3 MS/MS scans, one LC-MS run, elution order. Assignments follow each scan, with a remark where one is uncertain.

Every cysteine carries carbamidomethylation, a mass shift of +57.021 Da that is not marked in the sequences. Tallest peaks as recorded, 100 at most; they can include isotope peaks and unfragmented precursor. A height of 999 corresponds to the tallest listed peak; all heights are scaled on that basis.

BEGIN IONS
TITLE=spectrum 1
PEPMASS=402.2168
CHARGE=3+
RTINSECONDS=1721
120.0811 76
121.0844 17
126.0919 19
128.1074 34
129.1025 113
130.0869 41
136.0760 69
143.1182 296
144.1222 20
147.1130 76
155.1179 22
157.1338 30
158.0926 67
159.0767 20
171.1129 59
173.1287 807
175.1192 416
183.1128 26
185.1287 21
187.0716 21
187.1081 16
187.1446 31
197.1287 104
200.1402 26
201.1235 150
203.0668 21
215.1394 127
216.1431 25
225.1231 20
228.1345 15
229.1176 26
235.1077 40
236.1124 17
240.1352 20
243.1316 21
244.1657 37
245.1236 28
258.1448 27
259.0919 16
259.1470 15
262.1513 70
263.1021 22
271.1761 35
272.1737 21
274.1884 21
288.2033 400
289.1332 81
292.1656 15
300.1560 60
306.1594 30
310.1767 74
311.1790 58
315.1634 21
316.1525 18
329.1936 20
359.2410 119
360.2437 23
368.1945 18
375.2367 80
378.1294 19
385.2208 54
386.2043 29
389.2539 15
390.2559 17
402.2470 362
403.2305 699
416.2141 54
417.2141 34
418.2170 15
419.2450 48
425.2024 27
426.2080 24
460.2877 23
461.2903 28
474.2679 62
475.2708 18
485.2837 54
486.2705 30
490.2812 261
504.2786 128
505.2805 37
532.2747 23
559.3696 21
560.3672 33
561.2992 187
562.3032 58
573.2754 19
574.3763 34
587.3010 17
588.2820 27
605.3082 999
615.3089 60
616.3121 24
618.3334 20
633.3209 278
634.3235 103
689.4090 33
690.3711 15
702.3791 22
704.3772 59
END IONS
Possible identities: unidentified
Seems to contain ions of: TVDALMR, 2+, precursor 403.22. Ions: y1 = 175.1192, b2 = 201.1235, y2 = 306.1594, b3 = 316.1525, y3 = 419.2450, y4 = 490.2812, y5 = 605.3082, y6 = 704.3772

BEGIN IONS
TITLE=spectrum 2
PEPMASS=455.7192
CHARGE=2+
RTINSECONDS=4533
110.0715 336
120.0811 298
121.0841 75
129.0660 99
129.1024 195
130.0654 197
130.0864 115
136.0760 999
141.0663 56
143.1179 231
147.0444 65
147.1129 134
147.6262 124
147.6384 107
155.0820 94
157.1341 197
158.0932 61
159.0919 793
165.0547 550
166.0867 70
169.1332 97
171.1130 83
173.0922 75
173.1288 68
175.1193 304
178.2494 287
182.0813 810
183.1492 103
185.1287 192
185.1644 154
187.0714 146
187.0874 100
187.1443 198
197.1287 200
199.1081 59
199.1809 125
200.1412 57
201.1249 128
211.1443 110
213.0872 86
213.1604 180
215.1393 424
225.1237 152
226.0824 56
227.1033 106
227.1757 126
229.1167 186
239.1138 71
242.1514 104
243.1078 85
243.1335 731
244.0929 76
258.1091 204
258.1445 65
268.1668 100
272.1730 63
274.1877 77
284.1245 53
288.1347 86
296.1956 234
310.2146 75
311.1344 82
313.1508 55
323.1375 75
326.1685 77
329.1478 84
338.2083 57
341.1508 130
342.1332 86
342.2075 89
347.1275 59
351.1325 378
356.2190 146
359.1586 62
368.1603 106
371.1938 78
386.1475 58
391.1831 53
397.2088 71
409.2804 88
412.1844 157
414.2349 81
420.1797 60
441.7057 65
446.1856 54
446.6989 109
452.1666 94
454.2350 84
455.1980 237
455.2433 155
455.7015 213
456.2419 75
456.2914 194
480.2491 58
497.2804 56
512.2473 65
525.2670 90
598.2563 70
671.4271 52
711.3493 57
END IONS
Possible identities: unidentified

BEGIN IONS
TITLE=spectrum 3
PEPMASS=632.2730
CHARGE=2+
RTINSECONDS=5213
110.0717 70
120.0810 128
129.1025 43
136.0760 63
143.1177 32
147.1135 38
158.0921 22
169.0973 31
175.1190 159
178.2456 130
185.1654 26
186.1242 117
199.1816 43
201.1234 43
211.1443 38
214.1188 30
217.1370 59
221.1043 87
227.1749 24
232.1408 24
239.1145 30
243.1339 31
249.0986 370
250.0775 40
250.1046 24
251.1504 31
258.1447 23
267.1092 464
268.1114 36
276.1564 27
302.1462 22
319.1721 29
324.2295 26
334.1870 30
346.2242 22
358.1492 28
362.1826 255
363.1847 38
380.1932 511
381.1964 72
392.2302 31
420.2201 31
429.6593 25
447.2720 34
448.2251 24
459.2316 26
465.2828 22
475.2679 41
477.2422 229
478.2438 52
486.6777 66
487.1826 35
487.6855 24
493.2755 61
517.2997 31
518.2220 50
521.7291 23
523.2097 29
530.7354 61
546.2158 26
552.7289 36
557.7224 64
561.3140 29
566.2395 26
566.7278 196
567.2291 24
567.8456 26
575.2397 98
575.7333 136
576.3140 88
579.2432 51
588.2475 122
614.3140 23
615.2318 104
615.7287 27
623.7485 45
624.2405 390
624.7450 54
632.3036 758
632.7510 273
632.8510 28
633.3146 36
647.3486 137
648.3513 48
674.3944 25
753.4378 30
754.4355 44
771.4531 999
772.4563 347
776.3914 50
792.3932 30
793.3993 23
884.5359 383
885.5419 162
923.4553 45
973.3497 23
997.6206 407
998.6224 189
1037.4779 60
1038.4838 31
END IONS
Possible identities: not identified

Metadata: Species of origin: Moorella thermoacetica ATCC 39073. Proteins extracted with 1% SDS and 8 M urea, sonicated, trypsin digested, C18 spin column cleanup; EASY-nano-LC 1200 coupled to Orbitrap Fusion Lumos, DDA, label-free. Recorded for this sample: strain: ATCC 39073. Protease used: trypsin. Fragmentation was carried out by HCD, with Orbitrap Fusion Lumos as the instrument.